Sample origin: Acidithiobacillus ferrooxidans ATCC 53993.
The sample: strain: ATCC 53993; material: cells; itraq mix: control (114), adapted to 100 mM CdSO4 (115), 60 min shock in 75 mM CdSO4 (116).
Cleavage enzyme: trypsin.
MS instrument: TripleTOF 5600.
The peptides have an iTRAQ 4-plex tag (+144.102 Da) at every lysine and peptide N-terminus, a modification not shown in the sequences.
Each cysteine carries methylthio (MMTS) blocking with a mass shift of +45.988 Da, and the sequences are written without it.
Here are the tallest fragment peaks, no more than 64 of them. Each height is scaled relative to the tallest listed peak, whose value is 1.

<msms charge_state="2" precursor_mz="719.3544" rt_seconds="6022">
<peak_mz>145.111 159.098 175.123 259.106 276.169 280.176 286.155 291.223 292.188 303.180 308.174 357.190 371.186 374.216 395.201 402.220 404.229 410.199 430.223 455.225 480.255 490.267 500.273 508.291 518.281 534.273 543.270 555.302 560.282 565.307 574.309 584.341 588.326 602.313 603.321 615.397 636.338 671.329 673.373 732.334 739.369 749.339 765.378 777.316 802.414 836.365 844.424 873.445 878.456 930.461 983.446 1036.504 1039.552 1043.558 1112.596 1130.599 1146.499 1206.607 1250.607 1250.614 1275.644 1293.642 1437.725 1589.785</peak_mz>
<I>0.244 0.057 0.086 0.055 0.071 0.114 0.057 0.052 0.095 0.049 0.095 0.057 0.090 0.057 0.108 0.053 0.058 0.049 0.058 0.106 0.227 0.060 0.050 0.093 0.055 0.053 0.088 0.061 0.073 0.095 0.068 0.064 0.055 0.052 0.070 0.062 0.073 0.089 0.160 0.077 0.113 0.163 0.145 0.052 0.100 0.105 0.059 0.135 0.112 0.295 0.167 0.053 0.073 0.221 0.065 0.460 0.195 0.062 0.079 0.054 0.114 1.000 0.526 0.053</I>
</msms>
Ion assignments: y4 at 480.26; y9 at 983.45; y10 at 1146.50; b3 at 602.31; y7-NH3 at 732.33; b4-H2O at 671.33; a3 at 574.31; cleaved tag at 145.11
Interpretation: FYFSPGDTGFR - 0.90
Chemical formula: C66[13C]3H92N15[15N]O18 | Theoretical neutral mass: 1436.6847 Da | Error: +6.7 ppm | Share of listed intensity explained: 15% | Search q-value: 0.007 | Stretches of unproven order: S4-D7, T8-R11